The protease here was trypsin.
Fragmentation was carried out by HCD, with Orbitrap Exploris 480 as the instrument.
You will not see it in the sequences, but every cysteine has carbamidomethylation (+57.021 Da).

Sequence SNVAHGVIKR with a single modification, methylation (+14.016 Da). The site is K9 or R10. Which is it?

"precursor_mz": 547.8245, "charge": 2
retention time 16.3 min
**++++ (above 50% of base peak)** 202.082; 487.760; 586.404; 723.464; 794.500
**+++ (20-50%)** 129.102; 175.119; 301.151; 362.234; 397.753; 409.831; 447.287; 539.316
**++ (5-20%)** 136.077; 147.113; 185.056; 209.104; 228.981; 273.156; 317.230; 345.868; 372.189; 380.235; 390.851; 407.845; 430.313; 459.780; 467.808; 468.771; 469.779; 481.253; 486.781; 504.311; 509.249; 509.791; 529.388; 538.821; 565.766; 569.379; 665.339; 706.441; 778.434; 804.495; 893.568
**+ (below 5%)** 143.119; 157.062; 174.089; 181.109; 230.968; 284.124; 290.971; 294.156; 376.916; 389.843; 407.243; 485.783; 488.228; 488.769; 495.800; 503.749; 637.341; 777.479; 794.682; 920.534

Checked against y1 at 175.119 and b9 at 920.534: K9 fits, no fit for R10. The peptide is SNVAHGVIK(+14.02)R; the site is K9.

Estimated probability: 90%
Ions assigned: 174.09 is a2, 175.12 is y1, 181.11 is internal AH-CO, 185.06 is b2-NH3, 202.08 is b2, 209.10 is internal AH, 273.16 is a3, 284.12 is b3-NH3, 294.16 is internal HGV, 301.15 is b3, 317.23 is y2, 362.23 is y6^2, 372.19 is b4, 397.75 is y7^2, 407.24 is internal HGVI, 430.31 is y3, 447.29 is y8^2, 481.25 is a5, 495.80 is y9-NH3^2, 504.31 is y9^2, 509.25 is b5, 529.39 is y4, 538.82 is precursor-H2O^2, 539.32 is precursor-NH3^2, 569.38 is y5-NH3, 586.40 is y5, 637.34 is a7, 665.34 is b7, 706.44 is y6-NH3, 723.46 is y6, 777.48 is y7-NH3, 794.50 is y7, 893.57 is y8, 920.53 is b9